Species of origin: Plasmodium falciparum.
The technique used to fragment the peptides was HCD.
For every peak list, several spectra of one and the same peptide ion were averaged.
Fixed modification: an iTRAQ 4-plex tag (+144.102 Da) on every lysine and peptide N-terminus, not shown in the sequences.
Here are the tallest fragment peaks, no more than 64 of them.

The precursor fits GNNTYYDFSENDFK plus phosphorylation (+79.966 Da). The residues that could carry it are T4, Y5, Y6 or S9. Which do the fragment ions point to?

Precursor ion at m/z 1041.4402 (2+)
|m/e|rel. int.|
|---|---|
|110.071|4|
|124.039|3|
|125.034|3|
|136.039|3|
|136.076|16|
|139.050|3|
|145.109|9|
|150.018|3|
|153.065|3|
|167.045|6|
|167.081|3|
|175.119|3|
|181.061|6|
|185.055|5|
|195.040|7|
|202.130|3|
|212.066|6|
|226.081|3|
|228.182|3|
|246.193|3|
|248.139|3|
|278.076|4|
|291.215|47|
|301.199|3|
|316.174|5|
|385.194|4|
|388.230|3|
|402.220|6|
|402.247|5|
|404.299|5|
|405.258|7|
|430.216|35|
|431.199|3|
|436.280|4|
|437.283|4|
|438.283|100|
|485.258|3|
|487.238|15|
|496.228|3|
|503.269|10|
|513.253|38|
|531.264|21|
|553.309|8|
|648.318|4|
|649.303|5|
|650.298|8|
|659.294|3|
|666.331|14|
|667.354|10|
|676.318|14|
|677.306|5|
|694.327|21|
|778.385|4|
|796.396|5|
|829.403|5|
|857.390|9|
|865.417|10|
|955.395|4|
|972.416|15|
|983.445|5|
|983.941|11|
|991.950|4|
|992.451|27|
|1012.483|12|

So it is S9: GNNTYYDFS(ph)ENDFK. Looking at b6 at 857.390 and b7 at 972.416, the match is with S9, not with Y6. Evidence: b5 at 694.327, b6 at 857.390 and b7 at 972.416. Fits S9. Does not fit Y5. b4 at 531.264, b5 at 694.327 and b7 at 972.416 can be matched with the modification on S9, but not with it on T4.

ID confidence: 99%
Fragment matches:
136.076: imm Y
145.109: whole tag
202.130: b1
291.215: y1
316.174: b2
402.220: a3
430.216: b3
438.283: y2
503.269: a4
513.253: b4-H2O
531.264: b4
553.309: y3
666.331: a5
667.354: y4
676.318: b5-H2O
677.306: b5-NH3
694.327: b5
778.385: y5-H2O
796.396: y5
829.403: a6
857.390: b6
865.417: y6-H3PO4
955.395: b7-NH3
972.416: b7
992.451: prec-H3PO4^2
1012.483: y7-H3PO4